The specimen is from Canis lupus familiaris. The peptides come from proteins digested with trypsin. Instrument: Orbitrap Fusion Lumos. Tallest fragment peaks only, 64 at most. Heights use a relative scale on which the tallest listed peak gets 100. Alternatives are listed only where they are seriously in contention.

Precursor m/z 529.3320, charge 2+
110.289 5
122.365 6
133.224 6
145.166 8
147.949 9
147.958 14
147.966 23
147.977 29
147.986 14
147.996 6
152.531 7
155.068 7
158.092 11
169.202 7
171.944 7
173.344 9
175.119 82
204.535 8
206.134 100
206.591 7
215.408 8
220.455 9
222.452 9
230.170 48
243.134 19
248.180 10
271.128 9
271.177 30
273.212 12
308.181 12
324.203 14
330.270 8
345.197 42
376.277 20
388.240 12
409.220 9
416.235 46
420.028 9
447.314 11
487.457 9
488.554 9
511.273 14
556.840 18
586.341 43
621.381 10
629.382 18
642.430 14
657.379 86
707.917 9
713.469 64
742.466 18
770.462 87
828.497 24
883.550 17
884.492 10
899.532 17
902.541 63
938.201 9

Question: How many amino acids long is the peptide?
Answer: The peptide has 8 residues.

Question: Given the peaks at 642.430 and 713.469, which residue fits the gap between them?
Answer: The gap comes to 71.039. The residue that fits is alanine (A), residue mass 71.037.

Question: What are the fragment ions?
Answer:
* 175.119 = y1
* 642.430 = y6
* 713.469 = y7
* 345.197 = b1
* 416.235 = b2
* 586.341 = b4
* 657.379 = b5
* 770.462 = b6
* 883.550 = b7
* 158.092 = y1-17
* 271.177 = y2-17
* 388.240 = a2
* 629.382 = a5
* 742.466 = a6
* 230.170 = whole tag

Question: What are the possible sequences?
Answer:
1. (tmt)-DALGALLR (confidence 0.98)

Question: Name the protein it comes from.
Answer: Vacuolar fusion protein MON1 homolog (MON1B, A0A8C0RAN5), residues 260 to 267.

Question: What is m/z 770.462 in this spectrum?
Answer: For m/z 770.462, the assignment is b6: the first 6 residues (DALGAL), charge 1+.

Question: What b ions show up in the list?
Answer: b1, b2, b4, b5, b6 and b7.